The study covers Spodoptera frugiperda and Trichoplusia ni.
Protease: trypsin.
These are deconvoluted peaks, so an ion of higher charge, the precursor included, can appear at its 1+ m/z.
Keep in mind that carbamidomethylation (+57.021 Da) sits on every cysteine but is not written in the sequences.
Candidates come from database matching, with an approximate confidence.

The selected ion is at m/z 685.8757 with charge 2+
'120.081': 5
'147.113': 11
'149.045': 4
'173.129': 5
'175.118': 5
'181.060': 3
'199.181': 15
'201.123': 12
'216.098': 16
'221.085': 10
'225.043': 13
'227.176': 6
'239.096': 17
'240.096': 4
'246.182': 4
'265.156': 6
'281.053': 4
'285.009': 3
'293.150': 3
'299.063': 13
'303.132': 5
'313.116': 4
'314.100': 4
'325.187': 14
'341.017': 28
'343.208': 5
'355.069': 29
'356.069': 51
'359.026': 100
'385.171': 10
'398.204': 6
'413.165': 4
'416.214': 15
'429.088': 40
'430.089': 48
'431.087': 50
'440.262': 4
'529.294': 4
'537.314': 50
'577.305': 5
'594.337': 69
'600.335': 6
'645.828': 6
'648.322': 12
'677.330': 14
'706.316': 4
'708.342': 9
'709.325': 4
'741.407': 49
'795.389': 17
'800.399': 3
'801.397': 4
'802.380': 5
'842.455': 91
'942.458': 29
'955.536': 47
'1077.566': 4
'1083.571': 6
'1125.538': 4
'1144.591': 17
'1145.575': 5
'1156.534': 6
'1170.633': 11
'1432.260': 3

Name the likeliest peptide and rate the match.
LSSQLTFGPPPAR (0.99)

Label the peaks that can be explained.
y8 = 842.455; y6 = 594.337; y5 = 537.314; y7 = 741.407; y9 = 955.536; b4 = 416.214; b2 = 201.123; y11 = 1170.633; b4-H2O = 398.204; y3 = 343.208; imm. F = 120.081; internal SSQ = 303.132; y6-NH3 = 577.305; y1 = 175.118; a2 = 173.129; y4 = 440.262; b5 = 529.294

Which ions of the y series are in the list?
y1, y3, y4, y5, y6, y7, y8, y9 and y11.

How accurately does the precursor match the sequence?
Theory gives m/z 685.8750; the error is then +1.1 ppm.

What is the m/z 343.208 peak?
The peak at m/z 343.208 is the ion y3, which here means the last 3 residues (PAR), charge 1+.